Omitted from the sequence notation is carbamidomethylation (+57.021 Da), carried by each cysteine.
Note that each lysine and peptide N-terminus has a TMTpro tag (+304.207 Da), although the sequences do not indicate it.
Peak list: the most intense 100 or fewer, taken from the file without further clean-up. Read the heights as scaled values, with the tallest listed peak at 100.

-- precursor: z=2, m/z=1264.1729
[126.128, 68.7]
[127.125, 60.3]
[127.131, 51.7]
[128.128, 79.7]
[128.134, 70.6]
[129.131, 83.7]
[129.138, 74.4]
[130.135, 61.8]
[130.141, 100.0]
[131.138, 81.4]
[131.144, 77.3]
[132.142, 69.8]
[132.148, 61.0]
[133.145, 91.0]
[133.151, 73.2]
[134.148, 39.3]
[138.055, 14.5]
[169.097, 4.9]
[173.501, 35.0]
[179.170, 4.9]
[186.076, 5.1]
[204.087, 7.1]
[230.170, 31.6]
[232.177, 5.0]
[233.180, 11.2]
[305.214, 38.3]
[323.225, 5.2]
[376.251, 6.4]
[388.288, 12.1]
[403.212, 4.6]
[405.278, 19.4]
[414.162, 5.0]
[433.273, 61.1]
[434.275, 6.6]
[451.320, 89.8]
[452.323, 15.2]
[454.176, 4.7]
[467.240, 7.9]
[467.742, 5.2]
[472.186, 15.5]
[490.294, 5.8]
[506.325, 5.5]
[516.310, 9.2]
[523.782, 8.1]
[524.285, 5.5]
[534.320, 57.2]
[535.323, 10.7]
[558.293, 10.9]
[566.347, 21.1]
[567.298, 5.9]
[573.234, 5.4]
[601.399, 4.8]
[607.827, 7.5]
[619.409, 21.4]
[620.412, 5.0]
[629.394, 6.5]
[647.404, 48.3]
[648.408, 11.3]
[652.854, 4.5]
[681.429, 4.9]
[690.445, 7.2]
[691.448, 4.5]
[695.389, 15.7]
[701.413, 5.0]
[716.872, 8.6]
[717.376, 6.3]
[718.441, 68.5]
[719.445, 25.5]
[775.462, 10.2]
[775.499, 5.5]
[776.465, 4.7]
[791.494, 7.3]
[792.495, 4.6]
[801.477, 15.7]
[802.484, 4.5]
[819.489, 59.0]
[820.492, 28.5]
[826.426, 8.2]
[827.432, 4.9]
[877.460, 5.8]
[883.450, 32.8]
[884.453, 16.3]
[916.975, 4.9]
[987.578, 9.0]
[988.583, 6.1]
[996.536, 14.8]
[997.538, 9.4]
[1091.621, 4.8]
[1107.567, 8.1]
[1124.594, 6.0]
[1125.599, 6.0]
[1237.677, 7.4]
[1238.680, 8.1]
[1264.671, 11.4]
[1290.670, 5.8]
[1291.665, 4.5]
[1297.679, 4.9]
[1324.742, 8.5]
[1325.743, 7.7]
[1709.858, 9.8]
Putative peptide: QTLATPAMGDIQIGMEDK
P(correct): 0.99
PTMs: only the fixed ones
Theoretical neutral mass: 2526.3319 Da
Explained intensity: 86%
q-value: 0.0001
Taxon: Rattus norvegicus
Stretches of unproven order: P6-A7, M8-D10
Peaks accounted for:
* 126.128 = reporter
* 127.125 = reporter
* 127.131 = reporter
* 128.128 = reporter
* 128.134 = reporter
* 129.131 = reporter
* 129.138 = reporter
* 130.135 = reporter
* 130.141 = reporter
* 131.138 = reporter
* 131.144 = reporter
* 132.142 = reporter
* 132.148 = reporter
* 133.145 = reporter
* 133.151 = reporter
* 134.148 = reporter
* 169.097 = internal-PA
* 305.214 = tag ion
* 405.278 = a1
* 433.273 = b1
* 434.275 = b1 iso1
* 451.320 = y1
* 452.323 = y1 iso1
* 472.186 = internal-PAMGD
* 506.325 = a2
* 516.310 = b2-H2O
* 534.320 = b2
* 535.323 = b2 iso1
* 566.347 = y2
* 619.409 = a3
* 620.412 = a3 iso1
* 629.394 = b3-H2O
* 647.404 = b3
* 648.408 = b3 iso1
* 690.445 = a4
* 691.448 = a4 iso1
* 695.389 = y3
* 701.413 = b4-NH3
* 718.441 = b4
* 719.445 = b4 iso1
* 791.494 = a5
* 792.495 = a5 iso1
* 801.477 = b5-H2O
* 802.484 = b5-H2O iso1
* 819.489 = b5
* 820.492 = b5 iso1
* 826.426 = y4
* 827.432 = y4 iso1
* 883.450 = y5
* 884.453 = y5 iso1
* 987.578 = b7
* 988.583 = b7 iso1
* 996.536 = y6
* 997.538 = y6 iso1
* 1107.567 = y7-NH3
* 1124.594 = y7
* 1125.599 = y7 iso1
* 1237.677 = y8
* 1238.680 = y8 iso1
* 1290.670 = b10
* 1291.665 = b10 iso1

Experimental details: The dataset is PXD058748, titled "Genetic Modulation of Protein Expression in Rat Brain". The material is from Rattus norvegicus. Conditions of this sample: material: whole brain. Protease: trypsin. Measured on Orbitrap Fusion (HCD).